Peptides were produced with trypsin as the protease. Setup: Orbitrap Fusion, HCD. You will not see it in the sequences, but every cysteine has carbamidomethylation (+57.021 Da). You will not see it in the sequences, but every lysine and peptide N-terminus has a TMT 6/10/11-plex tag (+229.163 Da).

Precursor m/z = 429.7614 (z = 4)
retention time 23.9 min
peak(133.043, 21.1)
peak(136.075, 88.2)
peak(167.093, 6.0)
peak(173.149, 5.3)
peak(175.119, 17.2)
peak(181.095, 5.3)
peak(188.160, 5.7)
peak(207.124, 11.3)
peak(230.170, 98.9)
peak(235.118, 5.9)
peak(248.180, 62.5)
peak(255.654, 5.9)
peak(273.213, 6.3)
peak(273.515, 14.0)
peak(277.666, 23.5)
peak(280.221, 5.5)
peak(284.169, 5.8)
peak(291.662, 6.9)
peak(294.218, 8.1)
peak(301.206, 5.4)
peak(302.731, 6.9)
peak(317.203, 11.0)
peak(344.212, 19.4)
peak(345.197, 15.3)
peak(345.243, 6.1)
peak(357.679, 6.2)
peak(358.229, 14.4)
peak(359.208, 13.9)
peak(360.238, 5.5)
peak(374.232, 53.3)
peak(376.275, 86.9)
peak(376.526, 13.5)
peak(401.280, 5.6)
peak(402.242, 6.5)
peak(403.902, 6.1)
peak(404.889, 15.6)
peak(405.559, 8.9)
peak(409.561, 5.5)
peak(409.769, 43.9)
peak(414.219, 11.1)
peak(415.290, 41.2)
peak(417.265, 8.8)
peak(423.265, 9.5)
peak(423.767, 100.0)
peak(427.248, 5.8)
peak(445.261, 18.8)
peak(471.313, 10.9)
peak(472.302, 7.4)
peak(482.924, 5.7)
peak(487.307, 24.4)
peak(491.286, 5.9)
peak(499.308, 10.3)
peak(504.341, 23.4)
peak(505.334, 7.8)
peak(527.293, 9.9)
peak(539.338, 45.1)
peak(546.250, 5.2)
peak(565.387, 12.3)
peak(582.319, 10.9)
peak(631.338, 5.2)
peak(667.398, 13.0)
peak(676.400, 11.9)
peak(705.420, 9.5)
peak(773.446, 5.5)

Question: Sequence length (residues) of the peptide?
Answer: It contains 8 residues.

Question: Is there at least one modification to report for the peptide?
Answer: No, there is none to report.

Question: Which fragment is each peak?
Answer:
376.275: y1
539.338: y2
676.400: y3
773.446: y4
294.218: b1^2+
374.232: b2^2+
423.767: b3^2+
133.043: immonium C(cam)
136.075: immonium Y
230.170: intact tag

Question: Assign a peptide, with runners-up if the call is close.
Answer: KCVPPHYK (high)

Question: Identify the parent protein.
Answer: Mitochondrial import inner membrane translocase subunit Tim10 (TIMM10, P62072), residues 32 to 39.